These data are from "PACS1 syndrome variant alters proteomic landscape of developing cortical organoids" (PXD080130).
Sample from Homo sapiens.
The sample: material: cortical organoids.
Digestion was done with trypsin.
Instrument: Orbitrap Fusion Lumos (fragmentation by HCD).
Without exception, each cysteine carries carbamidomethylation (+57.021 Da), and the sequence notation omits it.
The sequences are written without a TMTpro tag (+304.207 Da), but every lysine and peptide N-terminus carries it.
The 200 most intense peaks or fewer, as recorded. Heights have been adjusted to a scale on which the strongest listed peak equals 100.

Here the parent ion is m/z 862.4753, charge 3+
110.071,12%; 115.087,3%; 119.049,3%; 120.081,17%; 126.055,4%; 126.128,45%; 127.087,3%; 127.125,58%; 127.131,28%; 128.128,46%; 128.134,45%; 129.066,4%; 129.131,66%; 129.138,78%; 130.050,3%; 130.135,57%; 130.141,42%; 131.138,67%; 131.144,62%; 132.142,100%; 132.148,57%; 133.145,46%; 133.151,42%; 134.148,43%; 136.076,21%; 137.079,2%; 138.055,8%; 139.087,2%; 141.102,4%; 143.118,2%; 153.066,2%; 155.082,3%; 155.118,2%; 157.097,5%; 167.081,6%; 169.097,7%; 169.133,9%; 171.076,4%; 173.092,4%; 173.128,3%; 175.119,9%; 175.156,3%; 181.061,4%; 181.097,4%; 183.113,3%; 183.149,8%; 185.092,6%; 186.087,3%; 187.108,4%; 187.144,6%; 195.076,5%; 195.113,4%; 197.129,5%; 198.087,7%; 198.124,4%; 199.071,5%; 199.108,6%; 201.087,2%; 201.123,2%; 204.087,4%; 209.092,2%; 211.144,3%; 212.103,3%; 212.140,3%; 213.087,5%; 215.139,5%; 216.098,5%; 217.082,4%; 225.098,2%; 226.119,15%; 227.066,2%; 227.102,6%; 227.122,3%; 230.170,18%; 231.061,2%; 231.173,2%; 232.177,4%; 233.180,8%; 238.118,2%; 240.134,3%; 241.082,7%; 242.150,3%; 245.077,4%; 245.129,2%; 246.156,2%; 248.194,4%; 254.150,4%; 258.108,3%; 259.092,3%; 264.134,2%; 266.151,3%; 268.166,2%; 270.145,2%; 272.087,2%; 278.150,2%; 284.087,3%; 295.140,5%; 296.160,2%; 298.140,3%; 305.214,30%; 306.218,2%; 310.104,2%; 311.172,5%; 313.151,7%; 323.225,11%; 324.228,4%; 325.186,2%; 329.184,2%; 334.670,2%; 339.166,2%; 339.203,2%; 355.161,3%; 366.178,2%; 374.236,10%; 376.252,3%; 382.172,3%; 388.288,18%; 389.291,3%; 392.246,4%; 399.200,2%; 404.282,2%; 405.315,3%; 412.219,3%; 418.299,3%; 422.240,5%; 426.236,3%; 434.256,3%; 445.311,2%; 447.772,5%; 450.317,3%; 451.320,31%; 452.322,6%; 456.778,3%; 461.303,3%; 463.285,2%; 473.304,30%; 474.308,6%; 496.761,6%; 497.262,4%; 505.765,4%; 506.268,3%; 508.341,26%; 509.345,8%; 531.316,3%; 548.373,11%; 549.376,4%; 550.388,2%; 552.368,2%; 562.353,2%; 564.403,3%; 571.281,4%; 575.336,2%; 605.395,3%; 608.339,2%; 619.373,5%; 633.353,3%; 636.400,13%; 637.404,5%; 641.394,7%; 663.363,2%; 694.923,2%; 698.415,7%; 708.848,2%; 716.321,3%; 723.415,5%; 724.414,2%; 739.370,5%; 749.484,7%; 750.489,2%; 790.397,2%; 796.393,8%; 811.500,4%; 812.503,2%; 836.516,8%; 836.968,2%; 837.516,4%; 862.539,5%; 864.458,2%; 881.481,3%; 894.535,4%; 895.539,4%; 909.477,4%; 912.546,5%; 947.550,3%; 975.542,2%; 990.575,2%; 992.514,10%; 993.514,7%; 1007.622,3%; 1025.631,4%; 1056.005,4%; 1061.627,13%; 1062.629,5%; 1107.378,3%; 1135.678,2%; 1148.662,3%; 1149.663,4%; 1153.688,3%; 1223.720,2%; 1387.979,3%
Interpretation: S(ph)VPAGLTLQSVSPQSLQGK (confidence 99%)
PTMs: phosphorylation on S1
Chemical formula: C98[13C]14H192N25[15N]4O37P
Calculated monoisotopic mass: 2584.4123 Da
Precursor error: -3.2 ppm
Share of listed intensity explained: 68%
Bond coverage: 11 of 18
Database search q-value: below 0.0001
Taxon: Homo sapiens
Fragment annotation:
126.13 reporter ion
127.13 reporter ion
127.13 reporter ion
128.13 reporter ion
128.13 reporter ion
129.13 reporter ion
129.14 reporter ion
130.14 reporter ion
130.14 reporter ion
131.14 reporter ion
131.14 reporter ion
132.14 reporter ion
132.15 reporter ion
133.15 reporter ion
133.15 reporter ion
134.15 reporter ion
226.12 internal PAG
227.12 internal PAG isotope
242.15 internal AGL
268.17 internal VPA
295.14 internal SPQ-H2O
305.21 cleaved tag
306.22 cleaved tag isotope
311.17 internal LQS-H2O
313.15 internal SPQ
325.19 internal VPAG
329.18 internal LQS
339.20 internal PAGL
412.22 internal VSPQ
426.24 internal PQSL
451.32 y(1)
452.32 y(1) isotope
473.30 b(2)-H3PO4
474.31 b(2)-H3PO4 isotope
508.34 y(2)
509.35 y(2) isotope
531.32 y(7)^2
571.28 b(2)
619.37 y(3)-NH3
636.40 y(3)
637.40 y(3) isotope
641.39 b(4)-H3PO4
698.42 b(5)-H3PO4
739.37 b(4)
749.48 y(4)
750.49 y(4) isotope
796.39 b(5)
811.50 b(6)-H3PO4
812.50 b(6)-H3PO4 isotope
836.52 y(5)
837.52 y(5) isotope
881.48 a(6)
909.48 b(6)
912.55 b(7)-H3PO4
947.55 y(6)-NH3
992.51 b(7)-H2O
993.51 b(7)-H2O isotope
1025.63 b(8)-H3PO4
1061.63 y(7)
1062.63 y(7) isotope
1148.66 y(8)
1149.66 y(8) isotope
1153.69 b(9)-H3PO4